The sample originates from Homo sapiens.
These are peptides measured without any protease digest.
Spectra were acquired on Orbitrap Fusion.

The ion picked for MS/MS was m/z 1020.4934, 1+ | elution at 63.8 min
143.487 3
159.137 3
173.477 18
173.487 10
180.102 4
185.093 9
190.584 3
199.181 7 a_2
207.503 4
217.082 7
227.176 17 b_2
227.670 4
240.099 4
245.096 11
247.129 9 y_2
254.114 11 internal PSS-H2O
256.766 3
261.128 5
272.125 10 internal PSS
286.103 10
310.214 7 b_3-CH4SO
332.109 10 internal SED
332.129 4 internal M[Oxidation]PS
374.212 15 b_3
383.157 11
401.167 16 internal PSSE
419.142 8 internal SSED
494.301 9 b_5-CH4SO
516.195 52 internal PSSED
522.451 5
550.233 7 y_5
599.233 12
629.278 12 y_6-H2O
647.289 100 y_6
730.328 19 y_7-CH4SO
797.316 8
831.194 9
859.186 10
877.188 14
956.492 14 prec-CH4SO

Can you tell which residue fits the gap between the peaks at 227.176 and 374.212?
Here the gap is 147.036, a match for methionine (M) with oxidation with its residue mass of 147.035.

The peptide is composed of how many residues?
9 amino acid residues.

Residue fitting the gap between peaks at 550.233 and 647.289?
Between the peaks lies a gap of 97.056, matching proline (P), for which the residue mass is 97.053.

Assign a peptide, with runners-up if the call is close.
  LLM[Oxidation]PSSEDL | 98%

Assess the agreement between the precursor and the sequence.
From the calculated m/z, 1020.4918, an error of +1.6 ppm follows.

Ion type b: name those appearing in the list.
b2 and b3.

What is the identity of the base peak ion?
The ion y_6 accounts for m/z 647.289: the last 6 residues (PSSEDL), charge 1+.

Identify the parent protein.
E3 ubiquitin-protein ligase listerin (LTN1, O94822), residues 838 to 846.